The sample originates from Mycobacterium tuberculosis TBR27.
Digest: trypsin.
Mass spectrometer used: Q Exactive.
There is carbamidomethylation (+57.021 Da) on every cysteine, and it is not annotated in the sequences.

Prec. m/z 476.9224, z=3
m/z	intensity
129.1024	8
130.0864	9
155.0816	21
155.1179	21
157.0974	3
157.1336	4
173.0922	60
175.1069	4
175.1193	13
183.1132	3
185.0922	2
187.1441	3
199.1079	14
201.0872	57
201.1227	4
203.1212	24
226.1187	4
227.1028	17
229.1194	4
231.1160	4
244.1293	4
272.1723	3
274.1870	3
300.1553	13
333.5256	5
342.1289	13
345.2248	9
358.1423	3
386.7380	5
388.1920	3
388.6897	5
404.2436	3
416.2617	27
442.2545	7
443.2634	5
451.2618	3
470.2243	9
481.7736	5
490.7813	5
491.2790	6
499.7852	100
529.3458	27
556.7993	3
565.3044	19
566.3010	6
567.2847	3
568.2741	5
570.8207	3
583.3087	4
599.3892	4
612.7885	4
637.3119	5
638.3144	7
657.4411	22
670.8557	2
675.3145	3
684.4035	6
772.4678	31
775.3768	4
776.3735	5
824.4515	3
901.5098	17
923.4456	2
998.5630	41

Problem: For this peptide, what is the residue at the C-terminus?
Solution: R, that is, arginine.

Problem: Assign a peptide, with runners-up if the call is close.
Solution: AEVMPEDKLAAVR
How sure: firm

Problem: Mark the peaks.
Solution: a2 (173.0922), y1 (175.1193), internal PE-CO (199.1079), b2 (201.0872), internal EV-CO (201.1227), internal VM-CO (203.1212), internal PE (227.1028), internal EV (229.1194), internal VM (231.1160), internal DK (244.1293), y2 (274.1870), b3 (300.1553), internal PED (342.1289), y3 (345.2248), internal MPE (358.1423), y7^2 (386.7380), y4 (416.2617), y8-H2O^2 (442.2545), y8^2 (451.2618), internal PEDK (470.2243), y9-H2O^2 (490.7813), y9-H2O^2+i (491.2790), y9^2 (499.7852), y5 (529.3458), y10^2 (565.3044), internal PEDKL (583.3087), y6 (657.4411), y7 (772.4678), y8 (901.5098), y9 (998.5630)

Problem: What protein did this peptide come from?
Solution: Manganese-exporting P-type ATPase (ctpC, P9WPT5), residues 584 to 596.

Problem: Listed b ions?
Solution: b2 and b3.

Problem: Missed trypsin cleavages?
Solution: 1: after K8.

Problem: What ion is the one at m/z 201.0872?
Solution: Peak at m/z 201.0872, assigned b2: the first 2 residues (AE), charge 1+.